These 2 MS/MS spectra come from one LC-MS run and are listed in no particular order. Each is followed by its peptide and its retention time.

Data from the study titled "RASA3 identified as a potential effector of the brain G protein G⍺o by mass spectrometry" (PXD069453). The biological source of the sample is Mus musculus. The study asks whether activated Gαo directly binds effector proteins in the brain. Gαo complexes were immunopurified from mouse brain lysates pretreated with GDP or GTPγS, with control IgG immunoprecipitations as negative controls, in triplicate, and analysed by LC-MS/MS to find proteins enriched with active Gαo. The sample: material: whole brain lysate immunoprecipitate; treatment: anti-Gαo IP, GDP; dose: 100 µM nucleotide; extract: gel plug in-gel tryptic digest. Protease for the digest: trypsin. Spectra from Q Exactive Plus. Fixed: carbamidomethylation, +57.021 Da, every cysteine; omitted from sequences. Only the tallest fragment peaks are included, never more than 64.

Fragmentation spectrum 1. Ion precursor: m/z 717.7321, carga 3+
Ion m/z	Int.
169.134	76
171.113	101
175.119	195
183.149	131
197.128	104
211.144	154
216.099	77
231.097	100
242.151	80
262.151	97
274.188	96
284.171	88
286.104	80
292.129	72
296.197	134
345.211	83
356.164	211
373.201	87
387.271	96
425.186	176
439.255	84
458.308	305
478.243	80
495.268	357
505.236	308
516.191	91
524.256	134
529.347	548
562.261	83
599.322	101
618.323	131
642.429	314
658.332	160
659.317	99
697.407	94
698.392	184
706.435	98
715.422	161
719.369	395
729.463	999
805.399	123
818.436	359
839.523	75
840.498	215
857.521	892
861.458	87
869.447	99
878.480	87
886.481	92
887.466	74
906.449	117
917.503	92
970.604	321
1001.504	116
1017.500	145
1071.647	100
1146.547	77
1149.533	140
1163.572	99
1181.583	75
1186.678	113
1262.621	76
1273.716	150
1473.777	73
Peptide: QYKPVVYSN(deam)TIQSLAAIVR - 98%
Matched peaks:
y7: 729.463
y8: 857.521
y5: 529.347
y9: 970.604
y6: 642.429
y4: 458.308
y8-NH3: 840.498
y1: 175.119
b6-NH3: 698.392
b6: 715.422
y12: 1273.716
int PVV: 296.197
y11: 1186.678
int PV: 197.128
b5-NH3: 599.322
y10: 1071.647
b10-H2O: 1163.572
y3: 387.271
y2: 274.188
b6-H2O: 697.407
b7: 878.480
b7-NH3: 861.458
int IQ: 242.151
int QS: 216.099
int PV-CO: 169.134
b10: 1181.583
b2: 292.129
Retention time: 143.3 min

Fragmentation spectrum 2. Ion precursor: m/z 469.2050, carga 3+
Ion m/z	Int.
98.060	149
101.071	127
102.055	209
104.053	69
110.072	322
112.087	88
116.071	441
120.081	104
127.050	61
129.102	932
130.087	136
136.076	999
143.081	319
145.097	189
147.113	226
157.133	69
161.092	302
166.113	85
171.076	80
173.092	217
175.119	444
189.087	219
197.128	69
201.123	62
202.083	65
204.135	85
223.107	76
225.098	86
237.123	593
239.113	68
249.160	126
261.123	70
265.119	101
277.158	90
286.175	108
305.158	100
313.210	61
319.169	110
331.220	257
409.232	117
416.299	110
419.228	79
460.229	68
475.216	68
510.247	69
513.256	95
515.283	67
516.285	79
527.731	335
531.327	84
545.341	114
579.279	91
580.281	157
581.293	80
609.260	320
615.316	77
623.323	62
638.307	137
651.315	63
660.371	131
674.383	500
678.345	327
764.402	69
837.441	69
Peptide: STYSNEDYDRR - 98%
Matched peaks:
imm(Y): 136.076
y1: 175.119
y8++: 527.731
y9++: 609.260
a2: 161.092
y2: 331.220
b2: 189.087
imm(E): 102.055
y4++: 305.158
imm(R-NH3): 112.087
y2++: 166.113
b2-H2O: 171.076
y2-H2O: 313.210
Retention time: 34.3 min